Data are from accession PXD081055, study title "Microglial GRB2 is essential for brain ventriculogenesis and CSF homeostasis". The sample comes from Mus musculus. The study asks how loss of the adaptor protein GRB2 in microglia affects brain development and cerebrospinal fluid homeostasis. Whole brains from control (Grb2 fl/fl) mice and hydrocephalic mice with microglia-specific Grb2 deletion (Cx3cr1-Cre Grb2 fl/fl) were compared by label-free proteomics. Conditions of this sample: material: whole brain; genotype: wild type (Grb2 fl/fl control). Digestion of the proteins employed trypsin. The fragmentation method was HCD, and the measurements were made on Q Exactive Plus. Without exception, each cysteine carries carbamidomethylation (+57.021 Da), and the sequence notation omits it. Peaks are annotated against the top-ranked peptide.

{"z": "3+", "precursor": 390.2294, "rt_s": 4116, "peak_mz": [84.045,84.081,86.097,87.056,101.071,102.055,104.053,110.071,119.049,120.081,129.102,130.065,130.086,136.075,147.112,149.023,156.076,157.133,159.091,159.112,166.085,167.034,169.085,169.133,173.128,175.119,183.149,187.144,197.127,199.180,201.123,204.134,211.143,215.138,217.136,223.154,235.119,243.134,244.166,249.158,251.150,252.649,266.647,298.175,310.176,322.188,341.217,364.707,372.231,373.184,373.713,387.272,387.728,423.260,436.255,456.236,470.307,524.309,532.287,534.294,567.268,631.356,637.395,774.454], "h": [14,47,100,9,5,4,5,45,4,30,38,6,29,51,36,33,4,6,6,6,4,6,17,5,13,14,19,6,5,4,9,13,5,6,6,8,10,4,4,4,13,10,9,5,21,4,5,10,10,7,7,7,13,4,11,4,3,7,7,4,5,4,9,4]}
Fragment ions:
y1 +K 147.112
y2 +Y 310.176
y3 +I 423.260
y4 +T 524.309
y5 +L 637.395
y6 +H 774.454
y6 2+ 387.728
y7 2+ +P 436.255
b2 +PL 211.143
b3 +S 298.175
b5 +PH 532.287
b5 2+ 266.647
b7 2+ +LT 373.713
y1-H2O 129.102
y1-NH3 130.086
b7-H2O 2+ 364.707
a2 183.149
internal LS-CO 173.128
internal LT-CO 187.144
internal LT-H2O 197.127
internal LS 201.123
internal LT 215.138
internal HL-CO 223.154
internal PH 235.119
internal HL 251.150
imm(K-NH3) 84.081
imm(L/I) 86.097
imm(H) 110.071
imm(Y) 136.075
Ranked matches:
- PLSPHLTIYK: firm, 99%
Theoretical neutral mass: 1167.6652 Da; Mass error: +1.0 ppm; Share of listed intensity explained: 67%; Bond coverage: 8 of 9; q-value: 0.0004; Source protein: Succinate dehydrogenase cytochrome b560 subunit, mitochondrial (Sdhc, Q9CZB0); Protein positions: 51-60; Organism: Mus musculus; Observed mass: 1167.666 Da; Residues the ladder does not order: P1-L2